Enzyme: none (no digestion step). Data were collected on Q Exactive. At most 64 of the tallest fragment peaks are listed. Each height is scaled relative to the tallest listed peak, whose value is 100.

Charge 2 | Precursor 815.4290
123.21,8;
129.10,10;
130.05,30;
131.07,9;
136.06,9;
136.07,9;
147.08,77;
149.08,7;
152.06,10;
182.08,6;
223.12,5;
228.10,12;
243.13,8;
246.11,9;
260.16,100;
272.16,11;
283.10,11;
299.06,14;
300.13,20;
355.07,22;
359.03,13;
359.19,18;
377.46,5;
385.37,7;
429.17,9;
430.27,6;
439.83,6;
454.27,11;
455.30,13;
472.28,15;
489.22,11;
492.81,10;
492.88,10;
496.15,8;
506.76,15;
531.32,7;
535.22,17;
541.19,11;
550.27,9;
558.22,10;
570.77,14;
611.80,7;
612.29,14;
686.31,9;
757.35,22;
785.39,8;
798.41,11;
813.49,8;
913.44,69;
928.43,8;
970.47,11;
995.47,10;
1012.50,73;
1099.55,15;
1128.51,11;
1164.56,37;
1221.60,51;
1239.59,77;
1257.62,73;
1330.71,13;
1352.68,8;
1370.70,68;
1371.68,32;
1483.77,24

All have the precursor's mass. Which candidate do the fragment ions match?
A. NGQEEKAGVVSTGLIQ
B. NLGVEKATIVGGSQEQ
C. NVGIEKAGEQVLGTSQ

A, which is NGQEEKAGVVSTGLIQ. Matches (b and y ions) = 18 for A, 2 for B and 2 for C.

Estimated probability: 0.99
Fragment assignments:
260.16,y2
147.08,y1
1239.59,b13-H2O
1257.62,b13
1012.50,b10
913.44,b9
1370.70,b14
130.05,y1-NH3
1483.77,b15
757.35,b7
300.13,b3
359.19,internal-STGL
506.76,b10²⁺
1099.55,b11
1330.71,y13
228.10,internal-STG-H2O
283.10,b3-NH3
541.19,b5-NH3
272.16,internal-TGL
558.22,b5
995.47,b10-NH3
550.27,b11²⁺
686.31,b6
429.17,b4
246.11,internal-STG
243.13,y2-NH3
1352.68,b14-H2O
531.32,y5
430.27,y4